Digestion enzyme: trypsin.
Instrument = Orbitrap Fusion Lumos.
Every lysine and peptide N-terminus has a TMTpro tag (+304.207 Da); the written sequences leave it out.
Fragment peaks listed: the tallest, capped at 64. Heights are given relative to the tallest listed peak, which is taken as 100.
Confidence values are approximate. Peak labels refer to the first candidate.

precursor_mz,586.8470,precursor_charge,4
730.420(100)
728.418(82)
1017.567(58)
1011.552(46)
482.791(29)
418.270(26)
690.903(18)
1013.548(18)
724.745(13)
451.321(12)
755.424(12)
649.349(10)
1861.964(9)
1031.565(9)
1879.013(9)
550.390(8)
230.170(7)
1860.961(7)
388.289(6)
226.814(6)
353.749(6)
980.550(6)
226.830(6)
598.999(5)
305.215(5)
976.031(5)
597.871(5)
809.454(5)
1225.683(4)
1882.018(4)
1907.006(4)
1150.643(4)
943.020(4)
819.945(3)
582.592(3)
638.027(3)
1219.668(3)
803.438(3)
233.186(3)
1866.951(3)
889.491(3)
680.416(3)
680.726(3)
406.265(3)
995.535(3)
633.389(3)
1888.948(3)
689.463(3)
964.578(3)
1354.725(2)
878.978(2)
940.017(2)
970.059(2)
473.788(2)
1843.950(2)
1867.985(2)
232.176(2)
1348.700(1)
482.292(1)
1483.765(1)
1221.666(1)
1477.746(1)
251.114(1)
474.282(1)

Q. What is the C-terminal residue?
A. Lysine, symbol K.

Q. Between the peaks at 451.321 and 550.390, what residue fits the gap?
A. The two peaks differ by 99.069; this matches valine (V), residue mass 99.068.

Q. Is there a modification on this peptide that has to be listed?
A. No, there is none to report.

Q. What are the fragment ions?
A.
482.791 y5 2+
418.270 y4 2+
690.903 b7 2+
451.321 y1
755.424 b8 2+
649.349 b3
550.390 y2
353.749 y3 2+
598.999 b10 3+
305.215 tag ion
597.871 b5 2+
1150.643 y7
819.945 b9 2+
582.592 precursor-NH3 4+
889.491 b10-NH3 2+
406.265 b1
633.389 b6 2+
689.463 y3-NH3
964.578 y5
970.059 y11 2+
473.788 y5-H2O 2+
474.282 y5-NH3 2+

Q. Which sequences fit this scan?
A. TNELKADEERVK
Probability correct: 99%

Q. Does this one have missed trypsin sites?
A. 2, namely after K5 and R10.